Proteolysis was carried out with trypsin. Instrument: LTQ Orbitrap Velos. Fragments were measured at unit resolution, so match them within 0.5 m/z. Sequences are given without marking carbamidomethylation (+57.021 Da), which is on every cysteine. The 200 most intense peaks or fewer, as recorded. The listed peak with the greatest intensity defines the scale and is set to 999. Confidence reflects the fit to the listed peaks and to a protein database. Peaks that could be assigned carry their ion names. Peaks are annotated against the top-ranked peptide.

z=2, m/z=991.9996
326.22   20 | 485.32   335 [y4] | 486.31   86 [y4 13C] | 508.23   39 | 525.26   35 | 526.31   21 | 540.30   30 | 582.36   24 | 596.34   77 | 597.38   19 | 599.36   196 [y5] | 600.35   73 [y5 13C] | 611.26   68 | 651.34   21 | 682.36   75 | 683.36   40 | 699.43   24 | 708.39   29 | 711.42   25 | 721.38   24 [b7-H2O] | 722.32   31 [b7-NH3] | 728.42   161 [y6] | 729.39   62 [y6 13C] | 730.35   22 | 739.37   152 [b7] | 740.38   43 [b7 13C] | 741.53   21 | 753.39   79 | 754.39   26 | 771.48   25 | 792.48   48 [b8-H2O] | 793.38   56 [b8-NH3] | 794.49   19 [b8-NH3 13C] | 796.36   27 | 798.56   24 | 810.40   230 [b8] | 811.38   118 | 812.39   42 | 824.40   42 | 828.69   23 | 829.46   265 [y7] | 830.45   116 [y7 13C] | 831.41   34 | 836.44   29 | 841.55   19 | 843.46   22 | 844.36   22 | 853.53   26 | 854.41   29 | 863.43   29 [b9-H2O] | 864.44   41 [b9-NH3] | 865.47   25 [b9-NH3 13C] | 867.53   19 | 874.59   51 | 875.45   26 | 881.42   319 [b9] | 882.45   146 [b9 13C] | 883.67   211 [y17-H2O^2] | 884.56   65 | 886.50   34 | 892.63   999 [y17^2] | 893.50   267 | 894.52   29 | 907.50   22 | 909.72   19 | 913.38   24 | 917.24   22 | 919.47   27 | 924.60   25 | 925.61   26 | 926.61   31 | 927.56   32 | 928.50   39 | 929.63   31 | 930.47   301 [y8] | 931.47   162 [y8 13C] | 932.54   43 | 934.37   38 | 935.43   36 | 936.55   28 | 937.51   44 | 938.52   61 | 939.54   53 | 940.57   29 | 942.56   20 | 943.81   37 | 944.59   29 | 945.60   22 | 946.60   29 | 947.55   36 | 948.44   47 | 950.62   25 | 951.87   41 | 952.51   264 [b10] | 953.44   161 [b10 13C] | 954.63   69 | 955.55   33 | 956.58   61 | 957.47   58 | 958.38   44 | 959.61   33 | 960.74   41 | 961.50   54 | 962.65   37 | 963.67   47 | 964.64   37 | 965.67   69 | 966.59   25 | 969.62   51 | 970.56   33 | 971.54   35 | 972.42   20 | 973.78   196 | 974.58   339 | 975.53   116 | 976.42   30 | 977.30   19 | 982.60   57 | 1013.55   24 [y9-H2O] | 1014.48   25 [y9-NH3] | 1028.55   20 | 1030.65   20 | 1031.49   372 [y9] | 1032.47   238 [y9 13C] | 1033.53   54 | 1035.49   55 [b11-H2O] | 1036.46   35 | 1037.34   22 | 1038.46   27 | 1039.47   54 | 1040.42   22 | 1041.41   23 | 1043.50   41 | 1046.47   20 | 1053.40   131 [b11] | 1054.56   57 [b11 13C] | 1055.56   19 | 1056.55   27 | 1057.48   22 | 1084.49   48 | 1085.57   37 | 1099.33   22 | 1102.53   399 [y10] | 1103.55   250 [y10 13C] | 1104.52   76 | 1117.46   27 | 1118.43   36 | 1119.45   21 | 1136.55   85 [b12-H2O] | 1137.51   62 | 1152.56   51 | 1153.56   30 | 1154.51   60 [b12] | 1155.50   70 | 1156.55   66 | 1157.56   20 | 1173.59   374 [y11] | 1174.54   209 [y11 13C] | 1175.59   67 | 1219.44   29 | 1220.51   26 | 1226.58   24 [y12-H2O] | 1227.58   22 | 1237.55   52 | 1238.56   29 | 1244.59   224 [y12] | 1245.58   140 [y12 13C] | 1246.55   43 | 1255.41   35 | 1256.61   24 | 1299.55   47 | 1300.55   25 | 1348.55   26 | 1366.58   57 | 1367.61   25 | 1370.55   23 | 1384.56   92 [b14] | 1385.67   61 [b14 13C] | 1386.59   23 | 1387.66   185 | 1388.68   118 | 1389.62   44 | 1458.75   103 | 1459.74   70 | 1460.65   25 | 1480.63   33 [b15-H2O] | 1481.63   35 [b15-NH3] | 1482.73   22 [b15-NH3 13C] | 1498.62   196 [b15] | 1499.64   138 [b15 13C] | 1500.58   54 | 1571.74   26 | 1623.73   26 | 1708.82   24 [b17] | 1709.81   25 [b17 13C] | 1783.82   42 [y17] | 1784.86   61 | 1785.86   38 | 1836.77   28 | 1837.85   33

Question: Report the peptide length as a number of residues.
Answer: Peptide length = 19 residues.

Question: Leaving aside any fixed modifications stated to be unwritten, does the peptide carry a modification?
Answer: No modifications to list.

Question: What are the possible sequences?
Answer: AQPELAEAAATTTENPLQK
Conf.: probable, 95%

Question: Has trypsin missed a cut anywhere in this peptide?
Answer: No missed sites.

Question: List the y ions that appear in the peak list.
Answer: y4, y5, y6, y7, y8, y9, y10, y11, y12 and y17.

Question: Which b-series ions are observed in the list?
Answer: b7, b8, b9, b10, b11, b12, b14, b15 and b17.